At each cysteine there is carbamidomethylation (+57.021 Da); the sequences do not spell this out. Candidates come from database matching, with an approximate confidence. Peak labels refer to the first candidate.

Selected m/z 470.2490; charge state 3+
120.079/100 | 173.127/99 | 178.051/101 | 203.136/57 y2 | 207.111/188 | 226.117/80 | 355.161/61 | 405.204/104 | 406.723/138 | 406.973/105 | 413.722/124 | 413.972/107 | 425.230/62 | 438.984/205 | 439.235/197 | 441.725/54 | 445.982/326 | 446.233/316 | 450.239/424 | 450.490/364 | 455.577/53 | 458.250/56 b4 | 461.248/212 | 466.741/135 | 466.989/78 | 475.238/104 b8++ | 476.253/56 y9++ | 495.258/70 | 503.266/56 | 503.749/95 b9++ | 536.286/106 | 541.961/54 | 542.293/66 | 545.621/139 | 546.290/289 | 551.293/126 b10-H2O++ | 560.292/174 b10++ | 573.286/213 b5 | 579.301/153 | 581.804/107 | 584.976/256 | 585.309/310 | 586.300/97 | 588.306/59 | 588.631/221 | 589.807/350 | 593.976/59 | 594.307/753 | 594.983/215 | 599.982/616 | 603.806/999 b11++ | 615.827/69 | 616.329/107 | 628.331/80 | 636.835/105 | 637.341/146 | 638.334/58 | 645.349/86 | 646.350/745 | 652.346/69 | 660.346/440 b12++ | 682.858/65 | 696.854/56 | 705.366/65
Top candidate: RLGMDGYRGISLA - very high, 99%
PTMs: none | Elemental formula: C60H101N19O18S | Theoretical neutral mass: 1407.7293 Da | Precursor mass error: -2.9 ppm | Bond coverage: 7 of 12 | Source protein: Lysozyme C (LYZ, P61626)

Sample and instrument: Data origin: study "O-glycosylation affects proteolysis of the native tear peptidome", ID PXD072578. Origin (species): Homo sapiens. Tear proteins reduced (DTT) and alkylated (IAA), passed through 10 kDa filter; filtrate peptides desalted on Strata-X SPE; nanoLC on Ultimate3000 with Orbitrap Eclipse, HCD-product-dependent ETD/EThcD; Byonic search. Sample conditions: material: tear fluid; extract: endogenous peptides (10 kDa filtrate). There was no protease digestion in this experiment. Fragmentation was carried out by HCD, with Orbitrap Eclipse as the instrument.